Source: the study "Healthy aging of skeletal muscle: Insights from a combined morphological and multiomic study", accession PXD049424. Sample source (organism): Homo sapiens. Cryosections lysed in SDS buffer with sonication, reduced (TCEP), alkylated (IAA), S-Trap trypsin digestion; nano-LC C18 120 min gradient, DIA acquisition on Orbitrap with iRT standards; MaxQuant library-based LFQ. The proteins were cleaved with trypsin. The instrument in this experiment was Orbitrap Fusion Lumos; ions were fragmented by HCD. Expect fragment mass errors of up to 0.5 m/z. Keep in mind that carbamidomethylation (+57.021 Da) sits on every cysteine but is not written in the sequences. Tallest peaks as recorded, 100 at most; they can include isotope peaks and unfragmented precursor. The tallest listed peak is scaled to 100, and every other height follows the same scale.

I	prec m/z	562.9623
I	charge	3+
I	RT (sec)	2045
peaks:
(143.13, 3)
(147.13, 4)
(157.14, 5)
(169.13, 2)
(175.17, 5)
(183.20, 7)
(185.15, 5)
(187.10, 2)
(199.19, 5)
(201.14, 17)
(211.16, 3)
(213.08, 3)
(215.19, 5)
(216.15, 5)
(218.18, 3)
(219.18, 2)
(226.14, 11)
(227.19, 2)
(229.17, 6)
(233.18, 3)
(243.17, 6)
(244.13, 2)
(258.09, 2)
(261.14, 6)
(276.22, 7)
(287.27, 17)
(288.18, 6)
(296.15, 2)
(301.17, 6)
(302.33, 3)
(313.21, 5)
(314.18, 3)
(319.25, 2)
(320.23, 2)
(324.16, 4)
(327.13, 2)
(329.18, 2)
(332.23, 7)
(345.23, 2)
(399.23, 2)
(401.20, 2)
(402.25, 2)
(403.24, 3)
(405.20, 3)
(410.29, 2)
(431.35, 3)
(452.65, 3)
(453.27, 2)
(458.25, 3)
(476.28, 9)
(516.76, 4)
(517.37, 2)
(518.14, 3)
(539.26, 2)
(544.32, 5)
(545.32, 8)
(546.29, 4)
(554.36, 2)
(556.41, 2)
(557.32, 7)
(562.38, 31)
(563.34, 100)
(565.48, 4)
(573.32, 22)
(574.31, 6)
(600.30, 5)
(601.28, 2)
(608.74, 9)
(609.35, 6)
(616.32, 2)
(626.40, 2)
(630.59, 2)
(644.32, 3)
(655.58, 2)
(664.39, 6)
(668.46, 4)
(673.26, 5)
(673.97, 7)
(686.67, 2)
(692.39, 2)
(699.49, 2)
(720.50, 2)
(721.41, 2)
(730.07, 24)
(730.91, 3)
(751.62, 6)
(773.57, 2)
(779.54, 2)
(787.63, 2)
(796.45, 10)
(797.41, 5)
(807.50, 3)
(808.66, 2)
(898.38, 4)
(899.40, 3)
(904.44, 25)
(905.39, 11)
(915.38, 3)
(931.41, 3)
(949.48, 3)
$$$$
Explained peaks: 157.14 y1-H2O | 175.17 y1 | 201.14 a2 | 211.16 b2-H2O | 229.17 b2 | 276.22 y2 | 287.27 y5^2+ | 405.20 y3 | 458.25 y4-H2O | 476.28 y4 | 516.76 y9^2+ | 565.48 y10^2+ | 573.32 y5 | 574.31 y5 M+1 | 608.74 y11^2+ | 730.07 y13^2+ | 779.54 y14^2+ | 807.50 y7 | 904.44 y8 | 905.39 y8 M+1
Match: EVLESPKPSFPAETR
Estimated probability: 99%
Next best: none close
PTMs: none | Error: +1.6 ppm | Explained intensity: 31% | Bond coverage: 12 of 14 | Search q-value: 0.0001 | From protein: SH3 and cysteine-rich domain-containing protein 3 (STAC3, Q96MF2) | Residues: 5-19 | Taxon: Homo sapiens | Observed mass: 1685.865 Da